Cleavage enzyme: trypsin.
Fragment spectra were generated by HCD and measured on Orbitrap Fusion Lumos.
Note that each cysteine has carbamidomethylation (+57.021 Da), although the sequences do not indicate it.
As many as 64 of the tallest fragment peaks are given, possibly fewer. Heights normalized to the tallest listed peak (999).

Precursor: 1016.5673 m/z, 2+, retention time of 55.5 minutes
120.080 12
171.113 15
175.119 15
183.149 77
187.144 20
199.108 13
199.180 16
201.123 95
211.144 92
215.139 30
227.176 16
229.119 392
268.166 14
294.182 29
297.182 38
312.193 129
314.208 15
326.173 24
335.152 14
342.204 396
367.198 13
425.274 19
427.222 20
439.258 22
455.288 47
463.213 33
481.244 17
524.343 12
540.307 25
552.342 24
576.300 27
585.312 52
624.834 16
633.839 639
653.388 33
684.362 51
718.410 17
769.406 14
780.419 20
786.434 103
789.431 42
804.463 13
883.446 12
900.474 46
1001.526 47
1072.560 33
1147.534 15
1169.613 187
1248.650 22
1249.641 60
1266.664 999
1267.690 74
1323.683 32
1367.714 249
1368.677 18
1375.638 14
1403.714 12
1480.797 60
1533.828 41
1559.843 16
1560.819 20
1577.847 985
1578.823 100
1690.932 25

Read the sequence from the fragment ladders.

Since the precursor at m/z 1016.5673 has charge 2+, its neutral mass is 2031.120 Da.

The y series goes from the C-terminus, and its starting value is water plus a proton (19.018):
y1 175.119: +156.101 = R
y2 335.152: +160.033 = C(+57.02)
y3 463.213: +128.061 = Q
y4 576.300: +113.087 = L/I
y6 786.434: +210.134 = a gap, perhaps L/I + P
y7 900.474: +114.040 = N
y8 1001.526: +101.052 = T
y9 1072.560: +71.034 = A
y10 1169.613: +97.053 = P
y11 1266.664: +97.051 = P
y12 1367.714: +101.050 = T
y13 1480.797: +113.083 = L/I
y14 1577.847: +97.050 = P
y15 1690.932: +113.085 = L/I
Intact peptide (MH+) less the final y ion: 341.20 = a gap that this step does not resolve

b-ion ladder, read starting at the N-terminus, from a single proton (1.007):
b2 229.119: +228.112 = a gap, perhaps D + L/I, or E + V, or M + P
b3 342.204: +113.085 = L/I
b4 455.288: +113.084 = L/I
b5 552.342: +97.054 = P

Partial sequence: [228.112]LLPLTPPATN[210.134]LQCR. L stands for leucine or isoleucine, which have the same mass.

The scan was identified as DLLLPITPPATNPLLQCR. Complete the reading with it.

The gap of 228.112 is DL, calculated 228.111.
The gap of 210.134 is PL, calculated 210.137.
Total: 2031.119 Da calculated, 2031.120 Da from the precursor.

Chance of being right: 99%
Fragment assignments:
171.11 → int. TP-CO
175.12 → y1+
183.15 → int. LP-CO
187.14 → int. IT-CO
199.11 → int. TP
199.18 → int. LL-CO
201.12 → a2+
211.14 → int. LP
215.14 → int. IT
227.18 → int. LL
229.12 → b2+
294.18 → int. PIT-H2O
312.19 → int. PIT
314.21 → a3+
335.15 → y2+
342.20 → b3+
367.20 → int. TPPA
455.29 → b4+
463.21 → y3+
481.24 → int. PPATN
524.34 → a5+
552.34 → b5+
576.30 → y4+
585.31 → y10++
624.83 → y11-H2O++
633.84 → y11++
684.36 → y12++
769.41 → y6-NH3+
780.42 → y14-H2O++
786.43 → y6+
789.43 → y14++
883.45 → y7-NH3+
900.47 → y7+
1001.53 → y8+
1072.56 → y9+
1169.61 → y10+
1248.65 → y11-H2O+
1249.64 → y11-NH3+
1266.66 → y11+
1367.71 → y12+
1480.80 → y13+
1559.84 → y14-H2O+
1560.82 → y14-NH3+
1577.85 → y14+
1690.93 → y15+